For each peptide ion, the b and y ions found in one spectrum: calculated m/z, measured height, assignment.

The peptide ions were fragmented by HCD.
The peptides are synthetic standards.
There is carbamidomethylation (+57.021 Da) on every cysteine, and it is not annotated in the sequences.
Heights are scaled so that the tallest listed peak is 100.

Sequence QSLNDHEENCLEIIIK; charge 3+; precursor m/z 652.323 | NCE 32
```text
(147.113 : 100) (y1+)
(216.098 : 19) (b2+)
(260.197 : 78) (y2+)
(329.182 : 10) (b3+)
(373.281 : 30) (y3+)
(486.365 : 32) (y4+)
(615.408 : 77) (y5+)
(699.358 : 17) (y11++)
(728.492 : 43) (y6+)
(813.893 : 17) (y13++)
(870.435 : 27) (y14++)
(888.522 : 17) (y7+)
(913.951 : 21) (y15++)
(1002.565 : 17) (y8+)
(1131.608 : 11) (y9+)
```

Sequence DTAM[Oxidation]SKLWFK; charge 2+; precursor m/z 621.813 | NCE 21
```text
(147.113 : 36) (y1+)
(217.082 : 5) (b2+)
(288.119 : 8) (b3+)
(294.181 : 32) (y2+)
(435.154 : 12) (b4+)
(478.257 : 17) (y7++)
(480.261 : 19) (y3+)
(513.776 : 58) (y8++)
(522.186 : 5) (b5+)
(564.299 : 100) (y9++)
(593.345 : 14) (y4+)
(721.440 : 8) (y5+)
(763.365 : 14) (b7+)
(808.472 : 19) (y6+)
(949.445 : 27) (b8+)
(955.507 : 11) (y7+)
(1026.544 : 4) (y8+)
(1096.513 : 27) (b9+)
```

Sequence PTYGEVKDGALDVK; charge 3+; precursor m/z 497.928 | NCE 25
```text
(147.113 : 18) (y1+)
(199.108 : 26) (b2+)
(246.181 : 100) (y2+)
(361.208 : 3) (y3+)
(362.171 : 3) (b3+)
(419.193 : 2) (b4+)
(423.240 : 9) (y8++)
(445.716 : 8) (b8++)
(472.774 : 26) (y9++)
(474.227 : 2) (b9++)
(474.292 : 2) (y4+)
(509.746 : 2) (b10++)
(537.295 : 1) (y10++)
(545.329 : 2) (y5+)
(548.235 : 23) (b5+)
(565.806 : 17) (y11++)
(602.351 : 10) (y6+)
(623.801 : 86) (b12++)
(647.338 : 79) (y12++)
(673.335 : 2) (b13++)
(697.862 : 76) (y13++)
(717.378 : 30) (y7+)
(775.398 : 1) (b7+)
(845.473 : 6) (y8+)
(890.425 : 2) (b8+)
(944.541 : 3) (y9+)
(1018.484 : 1) (b10+)
(1130.605 : 2) (y11+)
(1246.595 : 2) (b12+)
```

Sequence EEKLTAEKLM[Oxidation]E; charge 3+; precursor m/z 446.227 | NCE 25
```text
(148.060 : 50) (y1+)
(259.092 : 3) (b2+)
(295.096 : 13) (y2+)
(301.163 : 3) (b5++)
(333.162 : 2) (y5++)
(336.682 : 9) (b6++)
(368.681 : 14) (y6++)
(408.180 : 13) (y3+)
(465.251 : 5) (b8++)
(536.275 : 47) (y4+)
(539.794 : 17) (y9++)
(595.310 : 10) (b10++)
(601.319 : 17) (b5+)
(604.316 : 9) (y10++)
(665.317 : 100) (y5+)
(672.356 : 14) (b6+)
(736.355 : 74) (y6+)
(801.399 : 2) (b7+)
(837.402 : 8) (y7+)
(950.486 : 3) (y8+)
```

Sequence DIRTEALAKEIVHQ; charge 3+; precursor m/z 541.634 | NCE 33
```text
(147.076 : 93) (y1+)
(229.118 : 11) (b2+)
(248.648 : 1) (y4++)
(284.135 : 100) (y2+)
(308.158 : 6) (b5++)
(343.677 : 16) (b6++)
(377.216 : 40) (y6++)
(383.204 : 30) (y3+)
(385.219 : 10) (b3+)
(400.219 : 5) (b7++)
(412.735 : 31) (y7++)
(435.738 : 3) (b8++)
(469.277 : 9) (y8++)
(486.267 : 4) (b4+)
(496.288 : 31) (y4+)
(499.785 : 5) (b9++)
(504.795 : 13) (y9++)
(564.306 : 74) (b10++)
(569.317 : 2) (y10++)
(615.310 : 36) (b5+)
(619.841 : 3) (y11++)
(620.848 : 45) (b11++)
(625.330 : 58) (y5+)
(670.383 : 52) (b12++)
(686.347 : 88) (b6+)
(697.891 : 1) (y12++)
(738.912 : 58) (b13++)
(753.425 : 28) (y6+)
(754.433 : 10) (y13++)
(799.431 : 67) (b7+)
(824.462 : 18) (y7+)
(870.468 : 76) (b8+)
(937.547 : 3) (y8+)
(998.563 : 6) (b9+)
(1127.605 : 2) (b10+)
```

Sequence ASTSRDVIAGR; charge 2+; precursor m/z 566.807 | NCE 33
```text
(159.076 : 27) (b2+)
(175.119 : 100) (y1+)
(232.140 : 16) (y2+)
(303.178 : 41) (y3+)
(393.733 : 11) (y7++)
(416.262 : 21) (y4+)
(487.773 : 16) (y9++)
(503.257 : 63) (b5+)
(515.330 : 68) (y5+)
(618.284 : 54) (b6+)
(630.357 : 52) (y6+)
(717.353 : 18) (b7+)
(830.437 : 47) (b8+)
(901.474 : 34) (b9+)
(958.495 : 53) (b10+)
```

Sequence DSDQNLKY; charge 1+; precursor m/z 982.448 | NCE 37
```text
(203.066 : 96) (b2+)
(310.176 : 100) (y2+)
(318.093 : 78) (b3+)
(423.260 : 11) (y3+)
(446.152 : 69) (b4+)
(537.303 : 5) (y4+)
(560.195 : 41) (b5+)
(673.279 : 13) (b6+)
```

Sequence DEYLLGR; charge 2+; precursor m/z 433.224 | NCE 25
```text
(175.119 : 3) (y1+)
(229.658 : 1) (y4++)
(232.140 : 20) (y2+)
(245.077 : 52) (b2+)
(311.190 : 6) (y5++)
(345.224 : 48) (y3+)
(408.140 : 17) (b3+)
(458.309 : 60) (y4+)
(521.224 : 3) (b4+)
(621.372 : 100) (y5+)
(634.308 : 1) (b5+)
(750.414 : 1) (y6+)
```

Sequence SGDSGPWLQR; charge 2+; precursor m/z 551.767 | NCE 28
```text
(145.061 : 35) (b2+)
(175.119 : 32) (y1+)
(260.088 : 65) (b3+)
(303.178 : 48) (y2+)
(347.120 : 24) (b4+)
(350.200 : 48) (y5++)
(378.711 : 17) (y6++)
(404.141 : 25) (b5+)
(416.262 : 40) (y3+)
(422.227 : 11) (y7++)
(479.741 : 8) (y8++)
(508.251 : 6) (y9++)
(602.341 : 17) (y4+)
(687.273 : 4) (b7+)
(699.394 : 100) (y5+)
(756.415 : 80) (y6+)
(800.357 : 4) (b8+)
(843.447 : 50) (y7+)
(958.474 : 18) (y8+)
```

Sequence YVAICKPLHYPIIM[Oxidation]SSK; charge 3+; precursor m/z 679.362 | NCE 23
```text
(147.113 : 6) (y1+)
(263.139 : 32) (b2+)
(334.176 : 15) (b3+)
(396.220 : 9) (y7++)
(447.260 : 4) (b4+)
(477.752 : 5) (y8++)
(541.794 : 17) (b9++)
(546.281 : 4) (y9++)
(581.296 : 4) (y5+)
(607.291 : 2) (b5+)
(623.326 : 29) (b10++)
(694.380 : 3) (y6+)
(715.397 : 4) (y12++)
(791.433 : 40) (y7+)
(795.413 : 25) (y13++)
(851.955 : 17) (y14++)
(887.473 : 100) (y15++)
(937.007 : 4) (y16++)
(945.486 : 4) (b16++)
(954.496 : 8) (y8+)
(1082.582 : 3) (b9+)
(1091.555 : 4) (y9+)
(1245.645 : 2) (b10+)
(1301.692 : 3) (y11+)
```

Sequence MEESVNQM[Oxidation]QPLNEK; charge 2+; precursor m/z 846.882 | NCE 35
```text
(147.113 : 14) (y1+)
(261.090 : 61) (b2+)
(276.155 : 11) (y2+)
(390.133 : 23) (b3+)
(390.198 : 38) (y3+)
(477.165 : 8) (b4+)
(503.282 : 7) (y4+)
(600.335 : 100) (y5+)
(728.394 : 3) (y6+)
(875.429 : 9) (y7+)
(1003.488 : 3) (y8+)
(1117.531 : 13) (y9+)
```

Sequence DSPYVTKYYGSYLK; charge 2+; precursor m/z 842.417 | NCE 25
```text
(147.113 : 10) (y1+)
(203.066 : 2) (b2+)
(260.197 : 9) (y2+)
(300.119 : 3) (b3+)
(423.260 : 3) (y3+)
(447.224 : 1) (y7++)
(463.182 : 15) (b4+)
(510.292 : 3) (y4+)
(561.795 : 1) (y9++)
(562.251 : 14) (b5+)
(567.314 : 7) (y5+)
(611.329 : 4) (y10++)
(631.290 : 1) (b11++)
(663.298 : 5) (b6+)
(692.861 : 2) (y11++)
(712.822 : 2) (b12++)
(730.377 : 8) (y6+)
(741.387 : 100) (y12++)
(769.364 : 1) (b13++)
(784.903 : 51) (y13++)
(791.393 : 1) (b7+)
(893.440 : 17) (y7+)
(954.457 : 4) (b8+)
(1021.535 : 11) (y8+)
(1117.520 : 2) (b9+)
(1122.583 : 28) (y9+)
(1174.542 : 1) (b10+)
(1221.651 : 8) (y10+)
(1261.573 : 2) (b11+)
(1384.715 : 2) (y11+)
(1424.637 : 1) (b12+)
```